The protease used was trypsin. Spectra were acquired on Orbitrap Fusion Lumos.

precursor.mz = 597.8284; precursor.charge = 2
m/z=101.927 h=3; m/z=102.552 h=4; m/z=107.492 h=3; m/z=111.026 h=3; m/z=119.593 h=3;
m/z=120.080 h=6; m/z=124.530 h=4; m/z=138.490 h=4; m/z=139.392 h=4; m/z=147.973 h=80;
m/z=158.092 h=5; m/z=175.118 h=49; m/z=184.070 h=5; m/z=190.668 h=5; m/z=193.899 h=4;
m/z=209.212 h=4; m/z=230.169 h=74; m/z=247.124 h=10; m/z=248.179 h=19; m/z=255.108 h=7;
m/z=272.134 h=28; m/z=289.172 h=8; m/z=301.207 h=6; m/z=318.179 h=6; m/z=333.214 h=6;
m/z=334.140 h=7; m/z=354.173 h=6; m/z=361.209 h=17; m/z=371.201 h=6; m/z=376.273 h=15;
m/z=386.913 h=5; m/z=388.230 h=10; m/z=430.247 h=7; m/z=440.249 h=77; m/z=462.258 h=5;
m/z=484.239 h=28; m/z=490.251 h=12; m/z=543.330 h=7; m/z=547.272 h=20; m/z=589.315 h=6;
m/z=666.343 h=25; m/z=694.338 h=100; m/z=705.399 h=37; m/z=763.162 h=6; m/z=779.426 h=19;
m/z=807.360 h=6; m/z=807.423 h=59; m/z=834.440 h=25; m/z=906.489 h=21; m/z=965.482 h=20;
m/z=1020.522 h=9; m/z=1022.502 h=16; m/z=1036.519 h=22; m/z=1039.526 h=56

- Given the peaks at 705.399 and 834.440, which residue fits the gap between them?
  The spacing comes out at 129.041. That corresponds to glutamate (E), residue mass 129.043.

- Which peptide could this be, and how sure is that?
  [TMT6plex]-MEGFIVNR (prob. 0.99)

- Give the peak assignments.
  immonium F (120.080); y1-NH3 (158.092); y1 (175.118); cleaved tag (230.169); y2-NH3 (272.134); int GFI (318.179); a1 (333.214); int EGF (334.140); b1 (361.209); y3-NH3 (371.201); y3 (388.230); a2 (462.258); b2 (490.251); b3 (547.272); parent-NH3++ (589.315); a4 (666.343); b4 (694.338); y6 (705.399); a5 (779.426); b5 (807.423); y7 (834.440); b6 (906.489)

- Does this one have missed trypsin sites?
  Missed sites: 0.